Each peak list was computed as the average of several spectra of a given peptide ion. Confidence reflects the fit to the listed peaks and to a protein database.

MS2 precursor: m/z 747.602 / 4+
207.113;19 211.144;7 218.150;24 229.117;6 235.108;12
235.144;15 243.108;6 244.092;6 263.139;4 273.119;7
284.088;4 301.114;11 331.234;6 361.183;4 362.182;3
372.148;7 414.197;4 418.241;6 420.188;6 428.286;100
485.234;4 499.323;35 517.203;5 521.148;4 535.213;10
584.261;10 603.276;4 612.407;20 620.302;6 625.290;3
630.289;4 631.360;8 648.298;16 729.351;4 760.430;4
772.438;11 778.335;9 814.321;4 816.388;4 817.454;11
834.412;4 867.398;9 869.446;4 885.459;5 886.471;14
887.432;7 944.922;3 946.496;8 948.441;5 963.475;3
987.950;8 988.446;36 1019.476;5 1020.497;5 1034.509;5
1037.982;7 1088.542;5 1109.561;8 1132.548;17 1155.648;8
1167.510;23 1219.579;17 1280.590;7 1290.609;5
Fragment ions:
| m/z | ion |
|---|---|
| 218.150 | y2 |
| 331.234 | y3 |
| 428.286 | y4 |
| 499.323 | y5 |
| 612.407 | y6 |
| 772.438 | y7 |
| 243.108 | b3 |
| 867.398 | b8 |
| 1167.510 | b11 |
| 584.261 | b11++ |
| 1280.590 | b12 |
| 869.446 | y8-NH3 |
| 1290.609 | y24-H2O++ |
| 207.113 | int. YA-CO |
| 211.144 | int. PL |
| 229.117 | int. DI |
| 235.108 | int. YA |
| 244.092 | int. QD |
| 301.114 | int. GQD |
| 372.148 | int. AGQD |
| 414.197 | int. GQDI |
| 420.188 | int. YAGQ |
Rank 1: GANFDKYAGQDIVSN[Deamidated]ASC[Carbamidomethyl]TTNC[Carbamidomethyl]LAPLAK
Confidence: 85%
Modified residues: deamidation on N15, carbamidomethylation on C18 and carbamidomethylation on C22
Molecular formula: C126H199N35O45S2
Calculated mass: 2986.3801 Da
Bond coverage: 10 of 27
Protein match: Glyceraldehyde-3-phosphate dehydrogenase A (gapA, P0A9B2)
Position in protein: 133-160
Order not fixed by the main ion series: G1-N3, F4-A8, G9-D11, V13-N21, A27-K28

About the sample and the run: Biological source: Escherichia coli. The data were collected using HCD fragmentation.